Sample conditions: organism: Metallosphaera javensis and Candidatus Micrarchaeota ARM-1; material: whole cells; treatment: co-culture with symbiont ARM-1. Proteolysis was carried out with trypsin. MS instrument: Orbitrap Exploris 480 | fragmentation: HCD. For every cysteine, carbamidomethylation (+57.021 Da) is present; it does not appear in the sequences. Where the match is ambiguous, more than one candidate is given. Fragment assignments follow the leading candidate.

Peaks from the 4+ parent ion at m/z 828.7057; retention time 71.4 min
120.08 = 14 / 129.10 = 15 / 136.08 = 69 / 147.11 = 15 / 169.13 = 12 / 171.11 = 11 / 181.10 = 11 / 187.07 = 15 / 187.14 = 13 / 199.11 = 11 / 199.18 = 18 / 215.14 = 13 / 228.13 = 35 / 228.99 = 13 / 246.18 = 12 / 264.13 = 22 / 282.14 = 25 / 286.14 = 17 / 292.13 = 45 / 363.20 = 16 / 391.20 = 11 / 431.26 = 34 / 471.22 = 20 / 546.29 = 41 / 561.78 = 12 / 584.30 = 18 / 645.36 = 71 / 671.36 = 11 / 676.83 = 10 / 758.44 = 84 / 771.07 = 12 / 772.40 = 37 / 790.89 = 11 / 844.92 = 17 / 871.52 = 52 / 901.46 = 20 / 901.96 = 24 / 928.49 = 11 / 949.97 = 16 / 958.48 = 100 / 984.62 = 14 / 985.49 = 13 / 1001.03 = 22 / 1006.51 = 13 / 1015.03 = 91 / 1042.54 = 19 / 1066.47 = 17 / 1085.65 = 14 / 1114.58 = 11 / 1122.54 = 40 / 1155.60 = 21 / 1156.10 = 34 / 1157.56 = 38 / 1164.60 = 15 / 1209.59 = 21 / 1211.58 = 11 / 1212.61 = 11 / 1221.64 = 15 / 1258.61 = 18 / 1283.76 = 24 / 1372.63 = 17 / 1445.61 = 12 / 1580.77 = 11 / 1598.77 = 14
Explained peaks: 147.11 y1; 246.18 y2; 431.26 y4; 546.29 y5; 645.36 y6; 758.44 y7; 871.52 y8; 984.62 y9; 1085.65 y10; 1283.76 y12; 228.13 b2; 1211.58 b11; 901.46 b16++; 958.48 b17++; 1015.03 b18++; 1164.60 b21++; 129.10 y1-H2O; 949.97 b17-NH3++; 1006.51 b18-NH3++; 1155.60 b21-H2O++; 171.11 internal-GI; 181.10 internal-PT-H2O; 187.07 internal-AD; 187.14 internal-TL-CO; 199.11 internal-PT; 215.14 internal-TL; 120.08 imm. F; 901.96 b16++ isotope; 1156.10 b21-H2O++ isotope
Candidate sequences:
* LNVDENPK(me)TADK(me)FGIMNIPTTLILVDGQVK 0.10
* LNVDENPKTAD(me)K(me)FGIMNIPTTLILVDGQVK 0.10
* LNVD(me)ENPKTADK(me)FGIMNIPTTLILVDGQVK 0.05
These differ only in where the modification sits.
Measured neutral mass: 3310.794 Da